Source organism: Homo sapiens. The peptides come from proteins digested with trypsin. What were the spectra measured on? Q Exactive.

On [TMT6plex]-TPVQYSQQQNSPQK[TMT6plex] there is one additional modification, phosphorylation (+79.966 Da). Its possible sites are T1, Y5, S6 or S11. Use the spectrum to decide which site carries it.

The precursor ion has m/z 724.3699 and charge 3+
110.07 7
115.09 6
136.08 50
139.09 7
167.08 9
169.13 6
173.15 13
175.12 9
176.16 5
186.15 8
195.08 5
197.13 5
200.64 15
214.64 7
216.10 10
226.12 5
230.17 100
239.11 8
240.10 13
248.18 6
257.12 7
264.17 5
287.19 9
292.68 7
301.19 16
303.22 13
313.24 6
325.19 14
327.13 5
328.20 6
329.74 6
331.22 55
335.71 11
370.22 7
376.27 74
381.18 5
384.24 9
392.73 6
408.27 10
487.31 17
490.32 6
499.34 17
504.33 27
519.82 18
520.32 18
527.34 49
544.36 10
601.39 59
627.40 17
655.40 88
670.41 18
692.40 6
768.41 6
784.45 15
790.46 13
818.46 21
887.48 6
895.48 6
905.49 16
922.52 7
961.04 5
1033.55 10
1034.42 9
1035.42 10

The residue carrying it is S11: [TMT6plex]-TPVQYSQQQNS[Phospho]PQK[TMT6plex]. Ion(s) b6 at 905.49 and b7 at 1033.55: match for S11, no match for S6. The site that agrees with b5 at 818.46, b6 at 905.49 and b7 at 1033.55 is S11 and not Y5. Looking at b1 at 331.22, b3 at 527.34 and b4 at 655.40, the match is with S11, not with T1.

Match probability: 99%
Annotation: y1 at 376.27; y2 at 504.33; y3 at 601.39; y3 2+ at 301.19; b1 at 331.22; b3 at 527.34; b4 at 655.40; b5 at 818.46; b6 at 905.49; b7 at 1033.55; y2-NH3 at 487.31; y3-NH3 2+ at 292.68; y4-H3PO4 at 670.41; y4-H3PO4 2+ at 335.71; y5-H3PO4 at 784.45; y5-H3PO4 2+ at 392.73; b6-H2O at 887.48; a1 at 303.22; a3 at 499.34; a4 at 627.40; a5 at 790.46; int PV-CO at 169.13; int PV at 197.13; int SQ at 216.10; int PQ at 226.12; int QQ at 257.12; int PVQ at 325.19; imm(Y) at 136.08; whole tag at 230.17